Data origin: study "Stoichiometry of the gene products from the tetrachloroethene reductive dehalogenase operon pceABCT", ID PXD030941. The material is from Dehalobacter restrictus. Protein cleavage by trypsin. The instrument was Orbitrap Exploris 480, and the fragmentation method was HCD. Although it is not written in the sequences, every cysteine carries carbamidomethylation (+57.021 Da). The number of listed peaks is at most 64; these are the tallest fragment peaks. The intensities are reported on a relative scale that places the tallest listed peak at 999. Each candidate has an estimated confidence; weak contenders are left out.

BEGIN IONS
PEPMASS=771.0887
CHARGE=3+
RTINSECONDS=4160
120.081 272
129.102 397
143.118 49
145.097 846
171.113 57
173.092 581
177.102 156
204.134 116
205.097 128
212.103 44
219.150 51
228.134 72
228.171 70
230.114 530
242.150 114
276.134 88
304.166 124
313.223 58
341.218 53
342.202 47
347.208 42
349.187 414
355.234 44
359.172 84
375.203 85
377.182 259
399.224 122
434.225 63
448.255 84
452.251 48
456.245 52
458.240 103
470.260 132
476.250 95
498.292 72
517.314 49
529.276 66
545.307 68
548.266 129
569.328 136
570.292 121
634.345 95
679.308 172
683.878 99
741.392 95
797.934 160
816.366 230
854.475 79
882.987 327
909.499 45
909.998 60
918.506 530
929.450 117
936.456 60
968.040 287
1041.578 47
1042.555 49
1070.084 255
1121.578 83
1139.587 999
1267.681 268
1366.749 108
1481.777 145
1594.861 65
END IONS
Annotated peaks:
y2 +GK	204.134
y4 +TE	434.225
y5 +N	548.266
y6 +M	679.308
y7 +H	816.366
y8 +L	929.450
y10 +PI	1139.587
y10^2	570.292
y11 +K	1267.681
y11^2	634.345
y12 +V	1366.749
y12^2	683.878
y13 +D	1481.777
y13^2	741.392
y14 +L	1594.861
y14^2	797.934
y15^2 +L	854.475
y16^2 +G	882.987
y17^2 +A	918.506
y18^2 +V	968.040
y19^2 +F	1041.578
y20^2 +G	1070.084
b2 +TA	173.092
b3 +G	230.114
b4 +F	377.182
b5 +V	476.250
y1-18	129.102
y10-18	1121.578
y17-18^2	909.499
y17-17^2	909.998
b3-18	212.103
b4-18	359.172
b5-18	458.240
b6-18	529.276
a2	145.097
a4	349.187
a5	448.255
internal-VA-28	143.118
internal-VA	171.113
internal-GF-28	177.102
internal-GF	205.097
internal-VAG	228.134
internal-VK	228.171
internal-AGL	242.150
internal-AGF	276.134
internal-GFV	304.166
internal-VAGL	341.218
internal-LLD	342.202
internal-AGLL	355.234
internal-AGFV	375.203
internal-GLLD	399.224
imm. F	120.081
Sequence: TAGFVAGLLDVKPILHMNTEGK [very high]
Modifications: none; Chemical formula: C104H171N27O30S; Matched intensity: 92%; Bond coverage: 17 of 21; Protein match: DegV family EDD domain-containing protein (GQ588_07620, A0A857DGR9); Position in protein: 176-197; Precursor neutral mass: 2310.244 Da